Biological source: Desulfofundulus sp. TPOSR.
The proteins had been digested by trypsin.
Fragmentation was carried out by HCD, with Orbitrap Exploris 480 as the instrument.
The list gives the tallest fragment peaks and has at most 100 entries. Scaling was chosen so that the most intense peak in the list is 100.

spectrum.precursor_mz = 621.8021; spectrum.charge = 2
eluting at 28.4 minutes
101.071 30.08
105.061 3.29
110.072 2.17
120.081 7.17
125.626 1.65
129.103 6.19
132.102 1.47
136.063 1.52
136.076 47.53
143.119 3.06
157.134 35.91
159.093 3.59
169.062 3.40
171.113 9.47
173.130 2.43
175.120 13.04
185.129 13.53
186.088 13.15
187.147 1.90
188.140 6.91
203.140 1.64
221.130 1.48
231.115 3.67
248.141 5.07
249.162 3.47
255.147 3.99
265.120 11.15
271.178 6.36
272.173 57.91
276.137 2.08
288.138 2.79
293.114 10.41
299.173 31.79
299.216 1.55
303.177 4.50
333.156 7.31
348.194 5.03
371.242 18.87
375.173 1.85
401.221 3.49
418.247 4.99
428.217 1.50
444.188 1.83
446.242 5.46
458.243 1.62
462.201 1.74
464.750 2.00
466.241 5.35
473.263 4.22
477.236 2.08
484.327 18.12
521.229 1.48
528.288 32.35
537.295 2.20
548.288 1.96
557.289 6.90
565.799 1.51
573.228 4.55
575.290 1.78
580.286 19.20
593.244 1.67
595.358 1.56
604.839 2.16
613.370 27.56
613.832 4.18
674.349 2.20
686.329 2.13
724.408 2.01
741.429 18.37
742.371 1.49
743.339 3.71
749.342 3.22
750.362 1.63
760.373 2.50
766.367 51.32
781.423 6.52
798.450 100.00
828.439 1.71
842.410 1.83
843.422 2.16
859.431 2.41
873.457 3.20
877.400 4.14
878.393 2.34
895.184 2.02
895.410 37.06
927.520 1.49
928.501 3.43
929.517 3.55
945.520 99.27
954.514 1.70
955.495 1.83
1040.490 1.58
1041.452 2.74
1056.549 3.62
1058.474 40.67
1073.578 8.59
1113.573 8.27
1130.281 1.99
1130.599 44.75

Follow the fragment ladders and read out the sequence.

Taking the precursor at m/z 621.8021 with its charge of 2+, we get a neutral mass of 1241.590 Da.

Reading from the C-terminal end, the y series starts at water plus a proton (19.018):
y1 175.120: +156.102 = R
y2 303.177: +128.057 = Q
y3 466.241: +163.064 = Y
y4 580.286: +114.045 = N
y5 766.367: +186.081 = W
y6 895.410: +129.043 = E
y7 1058.474: +163.064 = Y
From the last y ion to the intact peptide (MH+): 184.12 = tentatively A + L/I, order unknown

From the N-terminus, the b series, with one proton (1.007) as its origin:
b2 185.129: +184.122 = tentatively A + L/I, order unknown
b3 348.194: +163.065 = Y
b4 477.236: +129.042 = E

These steps get as far as <184.122>YEWNYQR, leaving the gaps open.

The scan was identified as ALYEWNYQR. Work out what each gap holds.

184.122: AL, 184.121 by calculation
Whole peptide: calculated 1241.583 Da, measured 1241.590.

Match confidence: confident, 99%
Annotated peaks:
101.071	immonium Q
136.076	immonium Y
157.134	a2
159.093	immonium W
175.120	y1
185.129	b2
303.177	y2
348.194	b3
375.173	y5-NH3 2+
466.241	y3
477.236	b4
521.229	y7-NH3 2+
580.286	y4
749.342	y5-NH3
766.367	y5
877.400	y6-H2O
895.410	y6
1041.452	y7-NH3
1058.474	y7